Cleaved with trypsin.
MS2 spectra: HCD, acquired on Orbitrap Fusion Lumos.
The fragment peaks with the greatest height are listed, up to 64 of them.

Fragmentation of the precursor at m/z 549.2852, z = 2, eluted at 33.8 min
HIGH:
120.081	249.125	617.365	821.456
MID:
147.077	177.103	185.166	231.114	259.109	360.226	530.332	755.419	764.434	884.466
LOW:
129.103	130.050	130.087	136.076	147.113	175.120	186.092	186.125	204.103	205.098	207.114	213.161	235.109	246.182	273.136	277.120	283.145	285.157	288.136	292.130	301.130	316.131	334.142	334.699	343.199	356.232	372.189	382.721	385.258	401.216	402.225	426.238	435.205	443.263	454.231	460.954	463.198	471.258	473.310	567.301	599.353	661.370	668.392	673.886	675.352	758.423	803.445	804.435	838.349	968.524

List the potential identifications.
EFGFSGLNVK
Certainty: confident

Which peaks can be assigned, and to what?
F immonium at 120.08, y1-H2O at 129.10, y1-NH3 at 130.09, y1 at 147.11, int. FG-CO at 177.10, int. FG at 205.10, int. FS-CO at 207.11, int. FS at 235.11, y2 at 246.18, a2 at 249.13, b2-H2O at 259.11, b2 at 277.12, int. GLN at 285.16, int. GFS at 292.13, b3-H2O at 316.13, b3 at 334.14, y3-NH3 at 343.20, y3 at 360.23, int. SGLN at 372.19, y7²⁺ at 382.72, y8-H2O²⁺ at 402.23, b4-H2O at 463.20, y4 at 473.31, y5 at 530.33, y6-H2O at 599.35, y6 at 617.37, y7 at 764.43, y8-H2O at 803.45, y8-NH3 at 804.44, y8 at 821.46, y9 at 968.52

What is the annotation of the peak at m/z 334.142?
m/z 334.142 corresponds to b3, i.e. the first 3 residues (EFG), charge 1+.